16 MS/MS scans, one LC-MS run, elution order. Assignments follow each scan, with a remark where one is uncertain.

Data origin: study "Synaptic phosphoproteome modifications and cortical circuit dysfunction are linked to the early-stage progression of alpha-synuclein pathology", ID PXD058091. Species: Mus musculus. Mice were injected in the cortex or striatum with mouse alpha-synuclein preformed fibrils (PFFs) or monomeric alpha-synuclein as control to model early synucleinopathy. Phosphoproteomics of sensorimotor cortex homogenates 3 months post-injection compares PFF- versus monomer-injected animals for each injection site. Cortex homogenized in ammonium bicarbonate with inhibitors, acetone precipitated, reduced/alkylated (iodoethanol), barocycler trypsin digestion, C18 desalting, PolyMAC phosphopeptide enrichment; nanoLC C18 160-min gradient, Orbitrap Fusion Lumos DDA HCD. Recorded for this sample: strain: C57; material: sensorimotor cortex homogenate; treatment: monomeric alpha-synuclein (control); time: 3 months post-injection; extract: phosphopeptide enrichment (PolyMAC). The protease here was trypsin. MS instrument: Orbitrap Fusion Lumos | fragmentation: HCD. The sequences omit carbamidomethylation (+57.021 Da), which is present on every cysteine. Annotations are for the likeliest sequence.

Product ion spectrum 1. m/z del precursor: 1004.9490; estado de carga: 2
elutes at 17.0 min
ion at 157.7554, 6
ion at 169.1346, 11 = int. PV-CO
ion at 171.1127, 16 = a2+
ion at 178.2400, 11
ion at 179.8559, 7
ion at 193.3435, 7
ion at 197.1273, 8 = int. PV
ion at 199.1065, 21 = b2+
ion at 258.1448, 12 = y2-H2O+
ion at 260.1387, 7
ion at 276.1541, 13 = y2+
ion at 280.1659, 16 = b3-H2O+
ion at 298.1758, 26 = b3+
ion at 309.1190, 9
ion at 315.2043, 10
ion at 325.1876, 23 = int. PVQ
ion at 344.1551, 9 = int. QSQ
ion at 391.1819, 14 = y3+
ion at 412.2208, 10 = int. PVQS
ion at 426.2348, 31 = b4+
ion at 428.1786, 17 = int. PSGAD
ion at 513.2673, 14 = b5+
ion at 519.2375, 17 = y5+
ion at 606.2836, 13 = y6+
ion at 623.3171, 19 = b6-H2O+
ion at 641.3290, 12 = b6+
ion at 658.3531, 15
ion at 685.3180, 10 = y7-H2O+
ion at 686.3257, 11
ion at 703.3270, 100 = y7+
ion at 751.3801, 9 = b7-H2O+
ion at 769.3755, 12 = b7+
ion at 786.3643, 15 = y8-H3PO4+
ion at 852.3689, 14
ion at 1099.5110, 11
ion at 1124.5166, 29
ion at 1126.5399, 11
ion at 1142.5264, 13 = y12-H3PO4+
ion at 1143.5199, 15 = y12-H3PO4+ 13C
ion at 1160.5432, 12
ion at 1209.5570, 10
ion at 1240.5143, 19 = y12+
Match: TPVQSQQPSATT(ph)PSGADEK
Confidence: 85%
Other possibilities: TPVQSQQPS(ph)ATTPSGADEK (10%)

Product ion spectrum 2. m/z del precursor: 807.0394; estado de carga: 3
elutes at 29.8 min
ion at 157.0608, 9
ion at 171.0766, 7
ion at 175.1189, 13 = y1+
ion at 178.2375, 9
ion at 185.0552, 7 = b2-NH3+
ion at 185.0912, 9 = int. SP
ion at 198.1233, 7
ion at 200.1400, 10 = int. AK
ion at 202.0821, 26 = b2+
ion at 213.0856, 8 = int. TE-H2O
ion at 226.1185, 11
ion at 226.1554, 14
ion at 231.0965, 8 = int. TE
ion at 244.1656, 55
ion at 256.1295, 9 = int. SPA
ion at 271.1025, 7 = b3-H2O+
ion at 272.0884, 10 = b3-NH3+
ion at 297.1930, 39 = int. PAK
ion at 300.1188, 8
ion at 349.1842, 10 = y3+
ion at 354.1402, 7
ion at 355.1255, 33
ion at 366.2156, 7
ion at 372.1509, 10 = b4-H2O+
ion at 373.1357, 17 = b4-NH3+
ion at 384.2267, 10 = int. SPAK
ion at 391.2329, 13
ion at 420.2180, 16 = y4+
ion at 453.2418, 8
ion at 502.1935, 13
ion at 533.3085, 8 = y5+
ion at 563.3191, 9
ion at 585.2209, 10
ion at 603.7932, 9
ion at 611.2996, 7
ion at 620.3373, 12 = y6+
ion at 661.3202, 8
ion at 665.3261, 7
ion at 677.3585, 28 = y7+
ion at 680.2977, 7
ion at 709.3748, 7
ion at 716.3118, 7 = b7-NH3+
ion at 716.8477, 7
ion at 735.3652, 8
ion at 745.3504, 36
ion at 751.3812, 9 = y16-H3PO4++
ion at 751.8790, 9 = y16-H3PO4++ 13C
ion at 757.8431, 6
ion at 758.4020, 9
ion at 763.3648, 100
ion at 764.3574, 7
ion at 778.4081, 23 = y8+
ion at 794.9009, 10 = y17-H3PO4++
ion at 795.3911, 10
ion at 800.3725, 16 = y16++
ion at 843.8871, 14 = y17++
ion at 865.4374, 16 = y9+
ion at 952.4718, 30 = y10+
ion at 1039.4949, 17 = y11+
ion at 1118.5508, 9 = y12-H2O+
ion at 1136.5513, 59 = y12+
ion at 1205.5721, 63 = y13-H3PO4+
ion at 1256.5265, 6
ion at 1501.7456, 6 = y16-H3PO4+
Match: SNSTETLSPAKS(ph)PSSSTGSIASSR
Confidence: 99%

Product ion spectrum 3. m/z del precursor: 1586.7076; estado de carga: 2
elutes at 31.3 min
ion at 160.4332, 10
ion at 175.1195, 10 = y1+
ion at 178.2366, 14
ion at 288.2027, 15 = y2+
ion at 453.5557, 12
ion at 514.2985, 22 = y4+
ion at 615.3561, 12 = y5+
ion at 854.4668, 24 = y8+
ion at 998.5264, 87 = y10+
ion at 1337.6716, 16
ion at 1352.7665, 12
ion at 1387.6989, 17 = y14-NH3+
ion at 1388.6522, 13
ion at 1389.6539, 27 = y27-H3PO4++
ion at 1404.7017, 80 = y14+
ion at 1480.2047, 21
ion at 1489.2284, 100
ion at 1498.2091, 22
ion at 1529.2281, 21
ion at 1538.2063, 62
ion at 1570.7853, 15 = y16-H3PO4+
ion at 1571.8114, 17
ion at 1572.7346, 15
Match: AQPSDNAPEKGNKS(ph)PS(ph)PPPDGSPAATPEIR
Confidence: 65%
Other possibilities: AQPS(ph)DNAPEKGNKSPS(ph)PPPDGSPAATPEIR (20%)

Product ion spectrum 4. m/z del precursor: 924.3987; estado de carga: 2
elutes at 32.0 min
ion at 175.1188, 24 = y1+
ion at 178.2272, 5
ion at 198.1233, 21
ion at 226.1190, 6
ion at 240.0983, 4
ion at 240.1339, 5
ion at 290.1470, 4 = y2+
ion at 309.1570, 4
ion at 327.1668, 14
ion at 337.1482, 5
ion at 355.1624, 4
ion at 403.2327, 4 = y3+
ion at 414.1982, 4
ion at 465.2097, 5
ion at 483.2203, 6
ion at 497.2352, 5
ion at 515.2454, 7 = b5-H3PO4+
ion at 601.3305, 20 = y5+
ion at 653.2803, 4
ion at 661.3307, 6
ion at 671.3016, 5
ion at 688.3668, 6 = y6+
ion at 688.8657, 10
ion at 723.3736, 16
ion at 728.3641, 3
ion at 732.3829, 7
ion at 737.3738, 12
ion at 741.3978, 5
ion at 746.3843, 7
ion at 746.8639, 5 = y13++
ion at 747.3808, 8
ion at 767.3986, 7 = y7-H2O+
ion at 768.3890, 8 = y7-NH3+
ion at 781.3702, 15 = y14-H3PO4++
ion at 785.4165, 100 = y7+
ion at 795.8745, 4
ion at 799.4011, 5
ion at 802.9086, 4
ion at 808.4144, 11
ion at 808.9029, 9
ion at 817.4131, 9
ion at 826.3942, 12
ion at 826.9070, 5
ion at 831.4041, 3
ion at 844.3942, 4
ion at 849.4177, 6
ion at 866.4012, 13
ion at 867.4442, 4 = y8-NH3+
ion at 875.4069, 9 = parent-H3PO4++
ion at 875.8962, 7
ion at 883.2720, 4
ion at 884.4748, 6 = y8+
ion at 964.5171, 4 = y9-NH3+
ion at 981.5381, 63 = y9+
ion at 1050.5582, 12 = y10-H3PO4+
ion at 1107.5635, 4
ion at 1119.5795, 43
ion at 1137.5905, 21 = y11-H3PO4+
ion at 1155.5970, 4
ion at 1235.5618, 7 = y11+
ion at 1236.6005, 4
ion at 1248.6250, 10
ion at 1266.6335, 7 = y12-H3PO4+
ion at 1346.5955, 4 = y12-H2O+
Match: TSS(ph)KESS(ph)PVPSPTLDR
Confidence: 60%
Other possibilities: T(ph)SSKESS(ph)PVPSPTLDR (25%); TS(ph)SKESS(ph)PVPSPTLDR (15%)

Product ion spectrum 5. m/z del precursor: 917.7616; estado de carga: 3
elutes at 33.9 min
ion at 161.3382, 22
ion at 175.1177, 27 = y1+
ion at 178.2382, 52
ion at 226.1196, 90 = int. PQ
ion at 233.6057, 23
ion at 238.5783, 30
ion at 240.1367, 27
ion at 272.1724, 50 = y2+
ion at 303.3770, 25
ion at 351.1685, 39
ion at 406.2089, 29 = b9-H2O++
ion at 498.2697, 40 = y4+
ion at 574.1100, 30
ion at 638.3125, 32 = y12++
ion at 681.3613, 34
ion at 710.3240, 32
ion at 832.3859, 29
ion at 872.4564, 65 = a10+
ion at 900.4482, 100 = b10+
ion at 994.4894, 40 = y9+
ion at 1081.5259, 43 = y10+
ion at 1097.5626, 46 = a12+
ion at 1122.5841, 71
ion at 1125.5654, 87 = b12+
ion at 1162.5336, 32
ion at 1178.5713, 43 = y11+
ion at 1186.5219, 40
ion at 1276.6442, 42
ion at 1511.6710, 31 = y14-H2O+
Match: RSPASSGSVAPQPSS(ph)PPSPAQAEPEPR
Confidence: 70%
Other possibilities: RSPASSGSVAPQPS(ph)SPPSPAQAEPEPR (20%)

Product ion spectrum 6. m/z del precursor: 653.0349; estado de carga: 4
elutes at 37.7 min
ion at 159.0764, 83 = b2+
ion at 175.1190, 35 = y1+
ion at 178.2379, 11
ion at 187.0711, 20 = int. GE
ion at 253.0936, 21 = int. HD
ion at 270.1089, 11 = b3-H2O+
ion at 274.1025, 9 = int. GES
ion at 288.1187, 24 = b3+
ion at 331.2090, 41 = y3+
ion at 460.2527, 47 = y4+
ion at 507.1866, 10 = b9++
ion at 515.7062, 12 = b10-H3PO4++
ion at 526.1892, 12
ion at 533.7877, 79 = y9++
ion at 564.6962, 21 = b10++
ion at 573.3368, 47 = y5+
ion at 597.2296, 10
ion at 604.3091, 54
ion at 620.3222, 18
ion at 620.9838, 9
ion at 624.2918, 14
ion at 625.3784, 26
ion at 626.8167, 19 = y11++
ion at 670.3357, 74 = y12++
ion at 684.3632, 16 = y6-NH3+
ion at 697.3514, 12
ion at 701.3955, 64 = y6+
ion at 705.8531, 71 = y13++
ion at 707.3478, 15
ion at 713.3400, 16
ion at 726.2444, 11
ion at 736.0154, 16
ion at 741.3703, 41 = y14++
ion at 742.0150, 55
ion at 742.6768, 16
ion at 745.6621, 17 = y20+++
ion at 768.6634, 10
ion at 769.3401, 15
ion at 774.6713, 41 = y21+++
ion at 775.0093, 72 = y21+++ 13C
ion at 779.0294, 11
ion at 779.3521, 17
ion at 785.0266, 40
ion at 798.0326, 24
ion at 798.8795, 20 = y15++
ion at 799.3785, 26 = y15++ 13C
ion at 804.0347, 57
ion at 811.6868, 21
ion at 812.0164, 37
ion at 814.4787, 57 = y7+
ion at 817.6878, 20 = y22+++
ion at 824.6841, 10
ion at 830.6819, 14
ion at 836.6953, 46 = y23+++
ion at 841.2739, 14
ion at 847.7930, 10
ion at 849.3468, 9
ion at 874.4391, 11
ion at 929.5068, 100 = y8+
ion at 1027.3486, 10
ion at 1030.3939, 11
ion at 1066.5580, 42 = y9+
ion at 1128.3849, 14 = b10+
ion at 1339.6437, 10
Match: TGESARS(ph)EDDAASGEHDIQIEGVR
Confidence: 50%
Other possibilities: TGES(ph)ARSEDDAASGEHDIQIEGVR (45%)

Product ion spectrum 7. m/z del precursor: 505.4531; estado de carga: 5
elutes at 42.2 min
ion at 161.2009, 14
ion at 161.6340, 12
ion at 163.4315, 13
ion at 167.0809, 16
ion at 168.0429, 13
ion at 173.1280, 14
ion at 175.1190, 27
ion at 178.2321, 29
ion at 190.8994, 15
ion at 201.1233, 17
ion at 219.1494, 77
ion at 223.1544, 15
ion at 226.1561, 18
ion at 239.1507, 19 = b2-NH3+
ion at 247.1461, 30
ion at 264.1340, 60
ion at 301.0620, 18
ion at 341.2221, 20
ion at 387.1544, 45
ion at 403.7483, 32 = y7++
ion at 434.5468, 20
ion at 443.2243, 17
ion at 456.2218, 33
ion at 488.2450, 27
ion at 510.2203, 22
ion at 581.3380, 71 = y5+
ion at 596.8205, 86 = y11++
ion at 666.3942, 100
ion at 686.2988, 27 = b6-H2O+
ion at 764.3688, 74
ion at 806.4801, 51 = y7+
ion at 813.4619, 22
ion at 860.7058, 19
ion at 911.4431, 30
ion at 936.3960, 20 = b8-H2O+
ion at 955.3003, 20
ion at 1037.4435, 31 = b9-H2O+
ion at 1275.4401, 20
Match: VRS(ph)PPSYSTLYPSSDPKPSHLK
Confidence: 45%
Other possibilities: VRSPPS(ph)YSTLYPSSDPKPSHLK (5%); VRSPPSY(ph)STLYPSSDPKPSHLK (5%)

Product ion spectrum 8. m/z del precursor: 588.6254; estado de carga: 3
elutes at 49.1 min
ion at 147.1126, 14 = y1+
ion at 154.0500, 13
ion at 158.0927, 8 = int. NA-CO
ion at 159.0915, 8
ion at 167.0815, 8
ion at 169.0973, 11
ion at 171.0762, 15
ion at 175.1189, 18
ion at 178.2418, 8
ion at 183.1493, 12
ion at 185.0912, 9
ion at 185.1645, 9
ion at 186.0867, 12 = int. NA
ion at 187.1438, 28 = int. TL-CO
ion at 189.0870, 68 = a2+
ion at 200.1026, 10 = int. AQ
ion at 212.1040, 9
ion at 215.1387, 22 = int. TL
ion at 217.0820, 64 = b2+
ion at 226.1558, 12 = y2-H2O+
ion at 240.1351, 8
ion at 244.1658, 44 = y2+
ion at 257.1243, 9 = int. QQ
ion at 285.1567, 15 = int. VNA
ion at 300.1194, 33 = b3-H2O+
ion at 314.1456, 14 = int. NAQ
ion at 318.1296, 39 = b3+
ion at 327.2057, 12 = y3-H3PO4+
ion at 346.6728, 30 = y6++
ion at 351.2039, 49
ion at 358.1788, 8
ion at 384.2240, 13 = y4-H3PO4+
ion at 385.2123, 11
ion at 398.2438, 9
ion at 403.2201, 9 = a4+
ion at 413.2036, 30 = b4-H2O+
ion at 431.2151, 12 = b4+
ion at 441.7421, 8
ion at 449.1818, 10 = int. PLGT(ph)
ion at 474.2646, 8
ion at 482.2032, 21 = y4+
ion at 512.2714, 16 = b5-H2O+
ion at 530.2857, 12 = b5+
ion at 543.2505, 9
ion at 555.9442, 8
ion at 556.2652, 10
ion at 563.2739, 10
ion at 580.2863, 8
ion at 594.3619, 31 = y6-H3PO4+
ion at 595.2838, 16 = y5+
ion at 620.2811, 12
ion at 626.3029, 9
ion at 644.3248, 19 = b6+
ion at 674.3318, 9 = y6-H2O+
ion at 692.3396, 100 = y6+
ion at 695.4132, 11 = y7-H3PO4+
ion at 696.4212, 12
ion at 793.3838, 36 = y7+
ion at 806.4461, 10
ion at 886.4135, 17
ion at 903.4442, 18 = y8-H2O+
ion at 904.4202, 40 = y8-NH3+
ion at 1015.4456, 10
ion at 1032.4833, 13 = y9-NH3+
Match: SETLVNAQQTPLGT(ph)PK
Confidence: 99%

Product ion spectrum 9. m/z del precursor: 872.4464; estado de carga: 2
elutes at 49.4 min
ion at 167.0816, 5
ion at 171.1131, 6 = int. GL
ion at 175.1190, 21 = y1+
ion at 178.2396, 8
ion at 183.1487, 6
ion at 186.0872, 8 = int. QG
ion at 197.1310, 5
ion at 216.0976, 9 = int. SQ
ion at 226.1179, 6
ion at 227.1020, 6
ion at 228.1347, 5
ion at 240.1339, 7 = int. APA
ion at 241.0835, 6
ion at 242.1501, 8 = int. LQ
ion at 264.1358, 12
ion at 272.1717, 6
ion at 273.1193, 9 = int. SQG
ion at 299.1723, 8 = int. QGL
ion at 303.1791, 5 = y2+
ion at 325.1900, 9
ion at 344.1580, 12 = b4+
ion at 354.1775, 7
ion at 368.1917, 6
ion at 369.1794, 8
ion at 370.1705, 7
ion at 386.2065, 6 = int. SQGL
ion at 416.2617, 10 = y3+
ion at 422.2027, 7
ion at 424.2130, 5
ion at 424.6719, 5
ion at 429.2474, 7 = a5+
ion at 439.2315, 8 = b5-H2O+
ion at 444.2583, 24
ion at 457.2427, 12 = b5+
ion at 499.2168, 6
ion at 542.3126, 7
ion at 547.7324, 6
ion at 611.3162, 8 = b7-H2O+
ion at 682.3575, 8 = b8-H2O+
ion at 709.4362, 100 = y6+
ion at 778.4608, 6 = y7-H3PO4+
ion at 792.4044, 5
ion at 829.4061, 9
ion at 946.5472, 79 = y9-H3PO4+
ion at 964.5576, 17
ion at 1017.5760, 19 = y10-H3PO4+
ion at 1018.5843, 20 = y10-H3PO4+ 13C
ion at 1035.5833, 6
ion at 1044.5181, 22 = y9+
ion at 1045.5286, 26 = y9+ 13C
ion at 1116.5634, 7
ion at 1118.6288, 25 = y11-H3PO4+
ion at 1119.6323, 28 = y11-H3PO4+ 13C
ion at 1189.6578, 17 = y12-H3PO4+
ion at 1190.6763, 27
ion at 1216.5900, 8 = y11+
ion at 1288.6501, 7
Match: ASQGLATAPAS(ph)PPVLQR
Confidence: 99%

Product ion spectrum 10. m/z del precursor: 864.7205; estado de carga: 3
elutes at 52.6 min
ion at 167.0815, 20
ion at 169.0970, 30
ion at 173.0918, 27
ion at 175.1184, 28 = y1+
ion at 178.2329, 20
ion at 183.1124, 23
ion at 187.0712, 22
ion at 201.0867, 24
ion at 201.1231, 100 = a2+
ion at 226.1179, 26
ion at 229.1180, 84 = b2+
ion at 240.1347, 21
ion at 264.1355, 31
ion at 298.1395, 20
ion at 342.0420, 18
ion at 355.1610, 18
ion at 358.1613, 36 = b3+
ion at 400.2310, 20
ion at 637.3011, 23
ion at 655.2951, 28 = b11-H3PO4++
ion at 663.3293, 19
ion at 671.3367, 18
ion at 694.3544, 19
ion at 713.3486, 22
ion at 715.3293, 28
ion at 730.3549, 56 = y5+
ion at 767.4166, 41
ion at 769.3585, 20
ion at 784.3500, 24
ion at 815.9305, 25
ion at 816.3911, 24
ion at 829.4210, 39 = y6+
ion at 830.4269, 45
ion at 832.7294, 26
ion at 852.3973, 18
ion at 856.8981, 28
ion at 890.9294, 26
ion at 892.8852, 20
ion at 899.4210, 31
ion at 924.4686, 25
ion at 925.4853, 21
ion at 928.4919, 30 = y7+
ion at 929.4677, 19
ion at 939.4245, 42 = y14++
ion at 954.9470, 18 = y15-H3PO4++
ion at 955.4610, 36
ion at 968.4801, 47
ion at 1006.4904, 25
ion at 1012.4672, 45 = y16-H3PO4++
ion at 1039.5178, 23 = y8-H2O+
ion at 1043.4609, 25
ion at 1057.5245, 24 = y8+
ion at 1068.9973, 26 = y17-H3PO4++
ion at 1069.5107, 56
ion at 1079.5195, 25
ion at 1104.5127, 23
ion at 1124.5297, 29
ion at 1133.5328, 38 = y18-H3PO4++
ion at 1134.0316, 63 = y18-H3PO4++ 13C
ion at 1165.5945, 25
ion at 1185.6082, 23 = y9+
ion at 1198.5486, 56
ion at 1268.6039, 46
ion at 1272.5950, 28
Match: VEELDESRHMT(ph)QEVVTQYYR
Confidence: 65%
Other possibilities: VEELDES(ph)RHMTQEVVTQYYR (35%)

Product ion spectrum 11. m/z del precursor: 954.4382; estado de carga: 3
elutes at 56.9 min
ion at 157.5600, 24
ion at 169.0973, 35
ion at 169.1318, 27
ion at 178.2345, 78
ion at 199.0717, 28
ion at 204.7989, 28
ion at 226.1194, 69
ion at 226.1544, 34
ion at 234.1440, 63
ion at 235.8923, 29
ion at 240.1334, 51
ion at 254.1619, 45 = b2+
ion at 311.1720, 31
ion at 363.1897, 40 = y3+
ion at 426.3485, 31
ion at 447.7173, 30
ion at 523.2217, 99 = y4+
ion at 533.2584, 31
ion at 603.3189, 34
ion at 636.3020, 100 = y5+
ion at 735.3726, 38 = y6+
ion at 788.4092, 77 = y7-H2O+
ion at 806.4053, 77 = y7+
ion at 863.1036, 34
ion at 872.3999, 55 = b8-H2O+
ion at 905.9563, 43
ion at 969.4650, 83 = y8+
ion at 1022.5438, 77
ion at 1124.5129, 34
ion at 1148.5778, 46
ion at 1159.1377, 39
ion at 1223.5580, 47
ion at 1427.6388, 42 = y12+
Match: RPVSVS(ph)PSSSQEISENQYAVICSEK
Confidence: 70%
Other possibilities: RPVS(ph)VSPSSSQEISENQYAVICSEK (5%); RPVSVSPS(ph)SSQEISENQYAVICSEK (5%)

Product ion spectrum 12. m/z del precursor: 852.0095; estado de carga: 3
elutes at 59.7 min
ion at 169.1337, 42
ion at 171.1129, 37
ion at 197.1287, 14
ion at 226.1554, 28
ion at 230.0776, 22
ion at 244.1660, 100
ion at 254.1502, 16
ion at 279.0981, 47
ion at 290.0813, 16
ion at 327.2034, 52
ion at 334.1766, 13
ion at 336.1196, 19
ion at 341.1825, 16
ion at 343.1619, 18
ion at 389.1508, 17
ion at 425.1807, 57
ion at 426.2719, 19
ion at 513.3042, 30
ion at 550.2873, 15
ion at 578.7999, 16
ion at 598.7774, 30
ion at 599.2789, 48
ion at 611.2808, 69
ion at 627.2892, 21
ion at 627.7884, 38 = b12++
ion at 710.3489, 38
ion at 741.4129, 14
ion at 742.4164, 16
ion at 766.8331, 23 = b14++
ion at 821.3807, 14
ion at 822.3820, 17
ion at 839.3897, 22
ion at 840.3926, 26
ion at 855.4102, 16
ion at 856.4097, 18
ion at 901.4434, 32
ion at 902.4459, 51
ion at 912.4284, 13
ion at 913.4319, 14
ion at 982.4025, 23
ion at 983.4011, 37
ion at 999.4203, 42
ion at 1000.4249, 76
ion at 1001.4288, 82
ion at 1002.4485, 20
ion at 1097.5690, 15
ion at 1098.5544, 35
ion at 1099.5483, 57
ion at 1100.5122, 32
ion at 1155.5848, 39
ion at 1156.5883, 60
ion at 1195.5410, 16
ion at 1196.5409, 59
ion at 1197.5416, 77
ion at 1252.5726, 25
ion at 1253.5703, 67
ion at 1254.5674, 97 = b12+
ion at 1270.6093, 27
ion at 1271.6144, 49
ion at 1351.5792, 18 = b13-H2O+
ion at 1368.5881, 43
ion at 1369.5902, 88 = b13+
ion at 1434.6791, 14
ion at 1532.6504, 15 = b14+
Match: CEASNIVGKAHSDYM(ox)LYVY(ph)GT(ph)
Confidence: 30%
Other possibilities: CEASNIVGKAHSDYM(ox)LY(ph)VYGT(ph) (20%); CEASNIVGKAHSDYM(ox)LY(ph)VY(ph)GT (10%)

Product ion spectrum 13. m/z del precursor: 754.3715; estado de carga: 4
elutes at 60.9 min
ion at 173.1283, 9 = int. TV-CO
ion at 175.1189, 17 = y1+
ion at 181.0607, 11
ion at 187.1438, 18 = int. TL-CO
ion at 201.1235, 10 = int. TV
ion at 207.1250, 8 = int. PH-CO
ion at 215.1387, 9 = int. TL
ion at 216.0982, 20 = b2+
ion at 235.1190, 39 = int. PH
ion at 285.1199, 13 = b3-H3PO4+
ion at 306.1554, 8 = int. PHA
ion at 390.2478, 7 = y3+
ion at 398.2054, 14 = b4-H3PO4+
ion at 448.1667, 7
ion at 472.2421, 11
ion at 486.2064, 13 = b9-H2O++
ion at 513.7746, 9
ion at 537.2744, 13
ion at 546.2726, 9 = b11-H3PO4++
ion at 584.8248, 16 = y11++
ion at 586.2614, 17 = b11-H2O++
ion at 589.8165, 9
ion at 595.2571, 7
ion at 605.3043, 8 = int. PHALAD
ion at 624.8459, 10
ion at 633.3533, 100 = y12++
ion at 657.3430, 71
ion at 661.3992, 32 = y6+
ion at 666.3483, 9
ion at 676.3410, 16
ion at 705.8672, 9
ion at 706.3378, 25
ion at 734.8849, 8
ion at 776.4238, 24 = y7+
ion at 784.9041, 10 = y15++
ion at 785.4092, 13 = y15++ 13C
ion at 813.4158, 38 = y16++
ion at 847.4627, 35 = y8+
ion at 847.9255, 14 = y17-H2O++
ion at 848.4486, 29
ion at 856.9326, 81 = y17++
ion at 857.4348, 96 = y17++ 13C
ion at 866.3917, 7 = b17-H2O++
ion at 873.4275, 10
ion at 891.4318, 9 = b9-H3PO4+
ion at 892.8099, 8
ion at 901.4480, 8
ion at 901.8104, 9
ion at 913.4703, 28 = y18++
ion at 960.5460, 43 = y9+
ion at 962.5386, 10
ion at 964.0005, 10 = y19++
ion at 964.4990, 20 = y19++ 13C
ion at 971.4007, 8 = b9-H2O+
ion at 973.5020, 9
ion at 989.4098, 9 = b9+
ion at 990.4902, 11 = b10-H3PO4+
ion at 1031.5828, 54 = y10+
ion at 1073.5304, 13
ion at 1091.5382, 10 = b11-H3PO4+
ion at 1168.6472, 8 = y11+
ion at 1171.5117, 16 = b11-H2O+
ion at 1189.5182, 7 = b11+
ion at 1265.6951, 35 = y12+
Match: SQS(ph)LPHSATVTLSGTSDPHALADSALSKR
Confidence: 80%
Other possibilities: SQSLPHS(ph)ATVTLSGTSDPHALADSALSKR (10%)

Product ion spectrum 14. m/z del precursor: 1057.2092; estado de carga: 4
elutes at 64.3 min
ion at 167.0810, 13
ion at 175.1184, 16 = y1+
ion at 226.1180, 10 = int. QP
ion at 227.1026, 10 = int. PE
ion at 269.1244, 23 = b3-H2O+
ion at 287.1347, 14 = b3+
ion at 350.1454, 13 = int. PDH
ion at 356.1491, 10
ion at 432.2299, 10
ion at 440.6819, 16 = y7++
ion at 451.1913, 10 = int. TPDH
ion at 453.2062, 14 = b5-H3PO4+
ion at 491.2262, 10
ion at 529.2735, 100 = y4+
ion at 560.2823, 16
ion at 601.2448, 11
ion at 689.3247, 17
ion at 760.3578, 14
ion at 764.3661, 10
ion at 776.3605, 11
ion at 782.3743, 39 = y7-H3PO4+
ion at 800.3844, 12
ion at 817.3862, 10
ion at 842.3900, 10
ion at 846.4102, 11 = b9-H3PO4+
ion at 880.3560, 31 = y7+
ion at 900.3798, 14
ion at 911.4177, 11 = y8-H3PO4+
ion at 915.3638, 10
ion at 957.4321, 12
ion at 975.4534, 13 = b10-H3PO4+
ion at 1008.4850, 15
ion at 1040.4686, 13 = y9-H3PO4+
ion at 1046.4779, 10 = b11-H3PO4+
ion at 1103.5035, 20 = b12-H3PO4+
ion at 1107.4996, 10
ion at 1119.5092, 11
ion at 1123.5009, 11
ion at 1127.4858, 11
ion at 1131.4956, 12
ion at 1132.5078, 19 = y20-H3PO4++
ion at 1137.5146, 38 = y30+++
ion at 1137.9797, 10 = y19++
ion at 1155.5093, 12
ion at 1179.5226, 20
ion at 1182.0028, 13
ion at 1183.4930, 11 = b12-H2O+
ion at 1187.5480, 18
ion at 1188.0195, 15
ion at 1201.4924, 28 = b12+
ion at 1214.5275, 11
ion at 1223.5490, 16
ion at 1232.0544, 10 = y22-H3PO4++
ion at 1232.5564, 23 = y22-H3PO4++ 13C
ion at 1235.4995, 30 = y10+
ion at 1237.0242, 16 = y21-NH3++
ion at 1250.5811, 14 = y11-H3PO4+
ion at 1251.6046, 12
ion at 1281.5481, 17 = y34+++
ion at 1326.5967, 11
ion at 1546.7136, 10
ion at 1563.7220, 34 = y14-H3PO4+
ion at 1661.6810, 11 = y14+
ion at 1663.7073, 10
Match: ASQPS(ph)PPAQEAGYSTLAQSYTPDHPSELPEEPSS(ph)PQER
Confidence: 65%
Other possibilities: ASQPS(ph)PPAQEAGYSTLAQSYTPDHPSELPEEPS(ph)SPQER (25%)

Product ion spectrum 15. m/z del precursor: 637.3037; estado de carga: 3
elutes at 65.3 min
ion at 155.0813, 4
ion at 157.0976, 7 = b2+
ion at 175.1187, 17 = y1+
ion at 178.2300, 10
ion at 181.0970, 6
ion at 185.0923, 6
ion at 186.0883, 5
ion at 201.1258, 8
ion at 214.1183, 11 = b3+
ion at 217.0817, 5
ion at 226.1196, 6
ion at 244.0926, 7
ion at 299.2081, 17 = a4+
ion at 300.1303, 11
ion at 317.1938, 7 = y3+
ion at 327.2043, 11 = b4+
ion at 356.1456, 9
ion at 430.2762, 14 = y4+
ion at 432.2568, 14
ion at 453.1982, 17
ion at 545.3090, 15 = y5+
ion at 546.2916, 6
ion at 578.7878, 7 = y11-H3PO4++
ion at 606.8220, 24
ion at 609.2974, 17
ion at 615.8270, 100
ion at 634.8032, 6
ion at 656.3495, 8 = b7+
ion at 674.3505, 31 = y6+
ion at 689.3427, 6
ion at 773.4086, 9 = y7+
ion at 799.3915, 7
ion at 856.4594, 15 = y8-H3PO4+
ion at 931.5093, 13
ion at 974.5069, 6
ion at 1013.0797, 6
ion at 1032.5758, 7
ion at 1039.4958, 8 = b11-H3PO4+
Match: GVGIISEGNET(ph)VEDIAAR
Confidence: 85%
Other possibilities: GVGIIS(ph)EGNETVEDIAAR (15%)

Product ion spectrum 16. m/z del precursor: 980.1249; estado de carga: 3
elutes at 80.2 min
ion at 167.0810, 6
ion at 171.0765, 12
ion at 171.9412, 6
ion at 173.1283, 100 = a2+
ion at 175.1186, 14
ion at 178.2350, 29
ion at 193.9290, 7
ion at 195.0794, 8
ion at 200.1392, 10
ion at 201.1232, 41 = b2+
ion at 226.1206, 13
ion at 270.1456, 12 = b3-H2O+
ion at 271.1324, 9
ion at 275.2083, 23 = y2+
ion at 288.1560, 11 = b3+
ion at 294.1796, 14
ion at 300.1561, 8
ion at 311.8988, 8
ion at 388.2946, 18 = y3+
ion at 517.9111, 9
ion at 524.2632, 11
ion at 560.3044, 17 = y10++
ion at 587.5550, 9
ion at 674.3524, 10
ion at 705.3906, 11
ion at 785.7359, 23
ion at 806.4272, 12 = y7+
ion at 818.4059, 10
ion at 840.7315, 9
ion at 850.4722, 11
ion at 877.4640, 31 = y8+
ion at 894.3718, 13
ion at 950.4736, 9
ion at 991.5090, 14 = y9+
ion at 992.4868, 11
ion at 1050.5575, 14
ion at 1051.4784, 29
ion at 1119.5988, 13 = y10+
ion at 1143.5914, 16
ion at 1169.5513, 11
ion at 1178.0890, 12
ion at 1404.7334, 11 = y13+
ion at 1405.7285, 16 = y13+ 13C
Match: SLSTS(ph)GES(ph)LYHVLGLDKNATSDDIKK
Confidence: 25%
Other possibilities: SLSTSGES(ph)LY(ph)HVLGLDKNATSDDIKK (20%); SLSTS(ph)GESLY(ph)HVLGLDKNATSDDIKK (15%); SLST(ph)SGES(ph)LYHVLGLDKNATSDDIKK (10%)